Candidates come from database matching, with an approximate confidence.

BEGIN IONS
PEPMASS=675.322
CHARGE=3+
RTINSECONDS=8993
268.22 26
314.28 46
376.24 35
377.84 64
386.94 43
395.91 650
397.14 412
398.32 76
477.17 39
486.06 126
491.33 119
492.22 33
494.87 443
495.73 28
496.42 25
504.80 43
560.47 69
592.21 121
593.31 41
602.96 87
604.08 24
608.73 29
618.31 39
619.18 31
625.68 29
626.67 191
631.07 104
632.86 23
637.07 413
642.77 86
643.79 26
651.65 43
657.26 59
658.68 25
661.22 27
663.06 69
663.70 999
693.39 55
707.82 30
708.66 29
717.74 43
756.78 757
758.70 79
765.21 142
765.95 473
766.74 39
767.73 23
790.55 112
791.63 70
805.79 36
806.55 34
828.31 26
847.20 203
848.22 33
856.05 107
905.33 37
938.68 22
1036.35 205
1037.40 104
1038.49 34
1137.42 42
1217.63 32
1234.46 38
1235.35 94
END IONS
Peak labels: y1 +K[+229.1629] (376.24); y2 +D (491.33); y3 +T (592.21); y4 +T (693.39); y5 +P (790.55); y7 2+ +PT (494.87); y8 2+ +M (560.47); y11 2+ +PT[+79.9663]D (756.78); y13 2+ +TP (856.05); b3 +[+42.0106]-SAL (314.28); b8 (905.33); b9 +M (1036.35); y13-H2O 2+ (847.20); y5 2+ or b7 2+ (395.91); precursor-H3PO4 3+ (642.77); y2 isotope (492.22); y3 isotope (593.31); y5 isotope (791.63); b9 isotope (1037.40)
Candidates, best first:
  [+42.0106]-SALTPPT[+79.9663]DMPTPTTDK[+229.1629]: 85%
  [+42.0106]-SALT[+79.9663]PPTDMPTPTTDK[+229.1629]: 10%
Elemental formula: C81[13C]4H140N18[15N]O33PS
Calculated monoisotopic mass: 2022.9424 Da
Explained intensity: 43%
Residues whose order the peaks leave open: S1-L3, T4-P5, P6-D8, P10-T11

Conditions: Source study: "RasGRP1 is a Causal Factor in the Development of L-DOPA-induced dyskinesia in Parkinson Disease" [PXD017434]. The sample was sourced from Mus musculus. Experimental condition: material: striatum; treatment: L-DOPA; extract: phosphopeptide enrichment (Fe-NTA). Proteolytic enzyme: trypsin. Mass spectrometer: Orbitrap Fusion. Fragmentation method: CID. The fragment scans are low resolution (about ±0.5 m/z).